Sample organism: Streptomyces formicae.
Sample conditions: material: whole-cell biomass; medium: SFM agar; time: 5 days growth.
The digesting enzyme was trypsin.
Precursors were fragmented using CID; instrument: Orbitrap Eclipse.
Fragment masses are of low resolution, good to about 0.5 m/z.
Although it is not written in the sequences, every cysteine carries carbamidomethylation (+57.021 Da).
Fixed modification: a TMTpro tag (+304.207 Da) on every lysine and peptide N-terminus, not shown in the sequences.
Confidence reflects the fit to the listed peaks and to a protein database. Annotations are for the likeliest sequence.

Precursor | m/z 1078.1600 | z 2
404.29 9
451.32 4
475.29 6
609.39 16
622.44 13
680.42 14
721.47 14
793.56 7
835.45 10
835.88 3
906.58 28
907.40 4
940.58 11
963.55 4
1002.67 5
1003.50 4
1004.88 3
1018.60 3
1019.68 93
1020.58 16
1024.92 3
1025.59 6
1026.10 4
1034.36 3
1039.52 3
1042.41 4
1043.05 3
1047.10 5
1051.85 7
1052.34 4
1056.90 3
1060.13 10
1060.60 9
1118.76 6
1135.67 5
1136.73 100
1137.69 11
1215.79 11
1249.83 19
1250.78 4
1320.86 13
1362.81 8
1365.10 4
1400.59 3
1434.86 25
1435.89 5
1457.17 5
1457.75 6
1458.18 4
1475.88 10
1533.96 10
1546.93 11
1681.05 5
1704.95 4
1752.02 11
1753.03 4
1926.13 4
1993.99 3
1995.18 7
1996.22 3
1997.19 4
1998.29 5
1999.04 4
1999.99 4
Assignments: 404.29 [b1] | 451.32 [y1] | 475.29 [b2] | 609.39 [y3] | 622.44 [b3] | 680.42 [y4] | 721.47 [b4] | 793.56 [y5] | 835.45 [b5] | 906.58 [b6] | 907.40 [b6 13C] | 940.58 [y6] | 1002.67 [b7-NH3] | 1003.50 [b7-NH3 13C] | 1019.68 [b7] | 1020.58 [b7 13C] | 1039.52 [y7] | 1118.76 [y8-H2O] | 1136.73 [y8] | 1137.69 [y8 13C] | 1215.79 [b9] | 1249.83 [y9] | 1250.78 [y9 13C] | 1320.86 [y10] | 1362.81 [b10] | 1434.86 [y11] | 1435.89 [y11 13C] | 1457.75 [b11-H2O] | 1475.88 [b11] | 1533.96 [y12] | 1546.93 [b12] | 1681.05 [y13] | 1704.95 [b14] | 1752.02 [y14] | 1753.03 [y14 13C]
First choice: VAFVNALPVFIAGTK - 99%
Modifications: only the fixed ones
Formula: C91[13C]14H169N19[15N]4O24
Precursor error: -0.3 ppm
Intensity explained: 80%
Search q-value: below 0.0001
Source protein: Inositol-1-phosphate synthase (KY5_4044, A0A291QBR0)
Position in protein: 154-168
Species: Streptomyces formicae
Precursor neutral mass: 2154.305 Da
Order taken from the database: G13-T14